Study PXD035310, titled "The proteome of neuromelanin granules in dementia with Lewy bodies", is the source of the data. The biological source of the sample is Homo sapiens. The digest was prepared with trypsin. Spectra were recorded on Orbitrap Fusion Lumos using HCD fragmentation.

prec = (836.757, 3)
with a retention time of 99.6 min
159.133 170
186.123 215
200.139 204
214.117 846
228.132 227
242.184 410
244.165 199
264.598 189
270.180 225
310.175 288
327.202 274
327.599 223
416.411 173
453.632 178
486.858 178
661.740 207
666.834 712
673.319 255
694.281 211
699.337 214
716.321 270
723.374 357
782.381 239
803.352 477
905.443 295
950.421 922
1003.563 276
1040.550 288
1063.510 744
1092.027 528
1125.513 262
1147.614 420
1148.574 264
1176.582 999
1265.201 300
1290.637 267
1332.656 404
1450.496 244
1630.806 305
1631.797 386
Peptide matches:
* (+57.02)-VGLVEWHPTAANILFSAGYDYK (unlikely, 35%)
Peak annotations: {"a2": 186.123, "int NI-CO": 200.139, "b2": 214.117, "int NI": 228.132, "int GLV": 270.180, "y2": 310.175, "b3": 327.202, "b12++": 666.834, "y6": 716.321, "b13++": 723.374, "y7": 803.352, "y8": 950.421, "y9": 1063.510, "y10": 1176.582, "y11": 1290.637, "b12": 1332.656, "y15": 1630.806, "y15 isotope": 1631.797}